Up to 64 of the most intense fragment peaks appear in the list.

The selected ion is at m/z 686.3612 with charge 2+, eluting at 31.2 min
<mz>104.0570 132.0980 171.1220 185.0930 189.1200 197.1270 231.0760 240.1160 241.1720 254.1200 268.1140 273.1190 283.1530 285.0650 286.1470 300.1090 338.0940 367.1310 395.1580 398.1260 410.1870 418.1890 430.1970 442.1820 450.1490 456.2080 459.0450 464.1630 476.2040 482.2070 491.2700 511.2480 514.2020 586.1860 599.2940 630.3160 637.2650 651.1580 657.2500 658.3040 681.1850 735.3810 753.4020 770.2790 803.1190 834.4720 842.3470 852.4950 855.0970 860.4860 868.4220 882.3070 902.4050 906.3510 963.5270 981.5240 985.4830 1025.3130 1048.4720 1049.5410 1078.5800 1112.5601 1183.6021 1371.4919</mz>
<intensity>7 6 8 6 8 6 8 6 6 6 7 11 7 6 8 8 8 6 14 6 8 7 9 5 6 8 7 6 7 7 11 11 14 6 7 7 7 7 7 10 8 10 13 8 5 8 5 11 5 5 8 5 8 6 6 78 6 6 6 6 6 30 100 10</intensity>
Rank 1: IPIPSTGSVEMAVA (prob. 0.90)
Elemental formula: C60H102N14O20S
Calculated mass: 1370.7116 Da
Explained intensity: 38%
Bonds covered: 5 of 13
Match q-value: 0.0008
From protein: Kunitz-type protease inhibitor 1 (SPINT1, O43278)
Protein positions: 456-469
Taxon: Homo sapiens
Residues the ladder does not order: I1-S8, V13-A14
Peak identities:
- y2, 189.12
- b8, 753.40
- b9, 852.50
- b10, 981.52
- b11, 1112.56
- b12, 1183.60
- b9-H2O, 834.47
- b10-H2O, 963.53

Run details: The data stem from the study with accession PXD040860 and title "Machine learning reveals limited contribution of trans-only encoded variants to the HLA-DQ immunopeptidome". Organism: Homo sapiens. Experimental condition: run type: fraction series; strain: IHW09052; material: HLA-homozygous B lymphoblastoid cells; medium: RPMI with 15% fetal bovine serum and sodium pyruvate; extract: HLA-DQ-bound peptides (SPVL3 antibody affinity eluate); fraction: RP-HPLC fraction 22. Protease treatment was omitted before the peptides were measured. Source instrument: TripleTOF 5600.